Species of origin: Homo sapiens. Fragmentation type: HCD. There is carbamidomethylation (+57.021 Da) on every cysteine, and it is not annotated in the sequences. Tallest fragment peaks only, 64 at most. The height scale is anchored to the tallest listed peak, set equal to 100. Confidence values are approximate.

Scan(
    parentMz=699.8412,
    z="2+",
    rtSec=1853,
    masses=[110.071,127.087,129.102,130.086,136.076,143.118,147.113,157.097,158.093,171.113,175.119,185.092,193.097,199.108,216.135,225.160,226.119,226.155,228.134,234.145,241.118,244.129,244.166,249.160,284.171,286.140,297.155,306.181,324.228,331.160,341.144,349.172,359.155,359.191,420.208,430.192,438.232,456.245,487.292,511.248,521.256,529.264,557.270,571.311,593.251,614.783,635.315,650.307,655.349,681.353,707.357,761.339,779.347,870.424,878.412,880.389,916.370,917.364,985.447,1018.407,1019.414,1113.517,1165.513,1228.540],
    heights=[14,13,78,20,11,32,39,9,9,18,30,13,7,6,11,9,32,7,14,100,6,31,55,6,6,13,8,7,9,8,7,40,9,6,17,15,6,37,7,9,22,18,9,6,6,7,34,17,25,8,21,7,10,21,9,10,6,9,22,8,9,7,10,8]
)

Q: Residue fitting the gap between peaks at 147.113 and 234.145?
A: It works out to 87.032, which fits serine (S) (residue mass 87.032).

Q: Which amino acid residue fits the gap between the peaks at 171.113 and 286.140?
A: The match is aspartate (D): gap 115.027, residue mass 115.027.

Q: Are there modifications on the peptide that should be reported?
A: Yes. On the peptide: deamidation on N11.

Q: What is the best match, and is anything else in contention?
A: VADKDYSVTAN[Deamidated]SK
Confidence in the match: 99%

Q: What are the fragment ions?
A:
129.102 → y1-H2O
130.086 → y1-NH3
136.076 → immonium Y
143.118 → a2
147.113 → y1
171.113 → b2
216.135 → y2-H2O
234.145 → y2
244.129 → int DK
286.140 → b3
331.160 → y3-H2O
349.172 → y3
359.155 → int DKD
359.191 → int SVTA
420.208 → y4
430.192 → int ADKD
511.248 → b5-H2O
521.256 → y5
529.264 → b5
557.270 → y10++
614.783 → y11++
650.307 → y12++
707.357 → y7
761.339 → b7-H2O
870.424 → y8
985.447 → y9